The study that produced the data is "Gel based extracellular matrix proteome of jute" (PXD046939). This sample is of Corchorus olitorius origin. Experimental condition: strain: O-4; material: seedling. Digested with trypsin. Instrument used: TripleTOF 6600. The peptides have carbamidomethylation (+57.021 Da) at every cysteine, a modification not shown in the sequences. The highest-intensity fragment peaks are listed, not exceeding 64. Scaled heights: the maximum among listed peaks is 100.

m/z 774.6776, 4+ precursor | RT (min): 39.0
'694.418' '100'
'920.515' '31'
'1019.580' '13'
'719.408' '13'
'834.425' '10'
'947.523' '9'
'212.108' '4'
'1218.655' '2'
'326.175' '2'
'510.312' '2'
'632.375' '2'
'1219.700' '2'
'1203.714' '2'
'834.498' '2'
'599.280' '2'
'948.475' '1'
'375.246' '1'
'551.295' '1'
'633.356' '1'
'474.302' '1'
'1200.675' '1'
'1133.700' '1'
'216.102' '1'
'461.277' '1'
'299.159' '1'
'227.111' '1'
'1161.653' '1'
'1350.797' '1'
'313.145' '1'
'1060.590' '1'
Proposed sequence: VRIPIDPEVIAFSPNTGAGTIIDSGTVVTR
Reliability: 0.90
PTMs: none
Error: +4.9 ppm
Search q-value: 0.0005
Source protein: Peptidase A1 (COLO4_35212, A0A1R3GHT0)
Organism: Corchorus olitorius
Residues the ladder does not order: V1-D6, P7-E8, I10-A11, S13-A18, G25-T26, V28-R30
Ions assigned:
PN internal 212.108
NT internal 216.102
PID internal 326.175
y3 375.246
y4 474.302
b9++ 510.312
y6 632.375
b6 694.418
y7 719.408
y8 834.425
b8 920.515
y9 947.523
b9 1019.580
y10 1060.590
y11 1161.653
y12-H2O 1200.675
b11 1203.714
y12 1218.655
b12 1350.797